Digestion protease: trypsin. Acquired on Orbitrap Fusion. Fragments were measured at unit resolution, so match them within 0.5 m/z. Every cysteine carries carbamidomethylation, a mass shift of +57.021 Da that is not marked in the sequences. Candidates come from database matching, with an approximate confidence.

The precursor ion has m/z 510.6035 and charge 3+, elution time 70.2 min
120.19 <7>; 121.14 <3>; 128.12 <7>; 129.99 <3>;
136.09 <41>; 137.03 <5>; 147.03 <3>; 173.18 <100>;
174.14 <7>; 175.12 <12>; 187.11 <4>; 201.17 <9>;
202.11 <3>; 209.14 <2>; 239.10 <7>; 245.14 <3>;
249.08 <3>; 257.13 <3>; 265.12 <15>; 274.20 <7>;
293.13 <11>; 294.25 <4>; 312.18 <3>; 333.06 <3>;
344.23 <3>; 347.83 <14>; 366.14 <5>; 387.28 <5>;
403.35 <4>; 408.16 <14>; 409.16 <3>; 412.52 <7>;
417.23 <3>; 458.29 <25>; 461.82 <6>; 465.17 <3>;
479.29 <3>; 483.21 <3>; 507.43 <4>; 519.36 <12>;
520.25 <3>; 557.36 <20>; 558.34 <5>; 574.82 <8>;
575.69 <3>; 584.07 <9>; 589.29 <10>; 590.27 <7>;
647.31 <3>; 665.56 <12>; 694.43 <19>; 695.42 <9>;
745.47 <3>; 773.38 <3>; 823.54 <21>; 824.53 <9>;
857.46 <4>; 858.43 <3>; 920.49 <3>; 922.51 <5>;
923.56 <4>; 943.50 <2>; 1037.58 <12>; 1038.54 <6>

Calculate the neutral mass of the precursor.
Take the m/z, subtract 1.00728, multiply what remains by 3, and you get 1528.789 Da.

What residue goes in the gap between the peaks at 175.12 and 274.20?
The gap is 99.08, which matches valine (V), residue mass 99.07.

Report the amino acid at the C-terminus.
It is arginine (R).

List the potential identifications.
SIYEDVEHVALVR [almost certain, 99%]

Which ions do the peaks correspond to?
- 136.09: imm(Y)
- 173.18: a2+
- 175.12: y1+
- 201.17: b2+
- 257.13: y2-NH3+
- 274.20: y2+
- 347.83: y6++
- 387.28: y3+
- 458.29: y4+
- 461.82: y8++
- 519.36: y9++
- 557.36: y5+
- 558.34: y5+ isotope
- 574.82: y10-H2O++
- 584.07: y10++
- 665.56: y11++
- 694.43: y6+
- 695.42: y6+ isotope
- 823.54: y7+
- 824.53: y7+ isotope
- 922.51: y8+
- 1037.58: y9+
- 1038.54: y9+ isotope

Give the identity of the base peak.
m/z 173.18 is labelled a2+, which refers to the first 2 residues (SI), charge 1+, minus CO.

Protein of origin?
Riboflavin biosynthesis protein RibBA (ribAB, I7GAE8), residues 231 to 243.

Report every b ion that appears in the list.
b2.